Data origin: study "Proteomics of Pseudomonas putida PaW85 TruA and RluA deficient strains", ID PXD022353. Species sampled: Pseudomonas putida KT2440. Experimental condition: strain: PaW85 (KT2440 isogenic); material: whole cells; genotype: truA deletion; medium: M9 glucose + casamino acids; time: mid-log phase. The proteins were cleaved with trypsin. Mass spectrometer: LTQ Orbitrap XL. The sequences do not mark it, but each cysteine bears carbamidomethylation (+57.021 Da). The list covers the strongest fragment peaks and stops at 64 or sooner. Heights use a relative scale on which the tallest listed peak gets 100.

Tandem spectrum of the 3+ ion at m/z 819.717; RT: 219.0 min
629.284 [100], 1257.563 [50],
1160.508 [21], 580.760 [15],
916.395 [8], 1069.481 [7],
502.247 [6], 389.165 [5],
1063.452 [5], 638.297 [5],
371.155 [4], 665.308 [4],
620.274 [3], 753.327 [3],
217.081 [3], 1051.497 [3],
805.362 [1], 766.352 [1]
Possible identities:
1. TDTAIYTGYTIPPFYDSMCLK (very strong, 99%)
PTMs: only the fixed ones
Calculated mass: 2456.1280 Da
Backbone bonds with an ion: 11 of 20
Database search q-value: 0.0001
Measured neutral mass: 2456.129 Da
Residues whose order the peaks leave open: T1-D2, T3-A4, G8-I11, S17-K21
Peak labels:
629.284 [100] y10++, 1257.563 [50] y10,
1160.508 [21] y9, 580.760 [15] y9++,
916.395 [8] y7, 1069.481 [7] b10-H2O,
502.247 [6] b5, 389.165 [5] b4,
1063.452 [5] y8, 638.297 [5] y5,
371.155 [4] b4-H2O, 665.308 [4] b6,
620.274 [3] y10-H2O++, 753.327 [3] y6,
217.081 [3] b2, 1051.497 [3] unassigned,
805.362 [1] b8-H2O, 766.352 [1] b7